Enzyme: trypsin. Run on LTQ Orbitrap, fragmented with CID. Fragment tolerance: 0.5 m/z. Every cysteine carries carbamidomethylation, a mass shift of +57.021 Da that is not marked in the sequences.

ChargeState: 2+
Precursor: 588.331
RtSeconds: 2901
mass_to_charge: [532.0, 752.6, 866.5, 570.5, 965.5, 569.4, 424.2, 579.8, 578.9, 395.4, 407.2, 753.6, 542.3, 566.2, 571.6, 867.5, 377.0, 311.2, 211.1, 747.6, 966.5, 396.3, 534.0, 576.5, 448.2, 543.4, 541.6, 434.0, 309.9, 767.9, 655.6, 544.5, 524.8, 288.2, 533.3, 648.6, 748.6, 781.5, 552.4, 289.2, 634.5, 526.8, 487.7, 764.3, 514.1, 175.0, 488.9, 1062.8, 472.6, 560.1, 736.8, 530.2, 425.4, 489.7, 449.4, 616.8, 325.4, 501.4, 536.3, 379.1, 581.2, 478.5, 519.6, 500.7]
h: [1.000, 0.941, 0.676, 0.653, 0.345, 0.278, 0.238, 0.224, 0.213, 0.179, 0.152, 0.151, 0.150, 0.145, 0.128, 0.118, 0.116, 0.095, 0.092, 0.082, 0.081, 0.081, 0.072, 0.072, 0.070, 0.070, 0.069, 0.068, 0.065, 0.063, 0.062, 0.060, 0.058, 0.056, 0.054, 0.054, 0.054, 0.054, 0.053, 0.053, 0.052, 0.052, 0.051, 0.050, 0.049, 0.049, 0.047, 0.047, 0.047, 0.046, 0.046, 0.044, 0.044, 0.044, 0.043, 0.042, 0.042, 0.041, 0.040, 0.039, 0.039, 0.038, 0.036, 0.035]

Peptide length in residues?
Its length is 10 residues.

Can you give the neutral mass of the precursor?
1174.647 Da = 2 × (m/z − 1.00728).

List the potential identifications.
LPVNPLFGYR
Probability: 99%

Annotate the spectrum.
- y1, 175.0
- y3, 395.4
- y4, 542.3
- y6, 752.6
- y6^2+, 377.0
- y7, 866.5
- y8, 965.5
- y9^2+, 532.0
- b2, 211.1
- b4, 424.2
- b6, 634.5
- b7, 781.5
- b4-NH3, 407.2
- b4 isotope, 425.4
- y4 isotope, 543.4
- y6 isotope, 753.6
- y7 isotope, 867.5
- y8 isotope, 966.5

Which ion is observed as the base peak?
m/z 532.0 = y9^2+; the last 9 residues (PVNPLFGYR), charge 2+.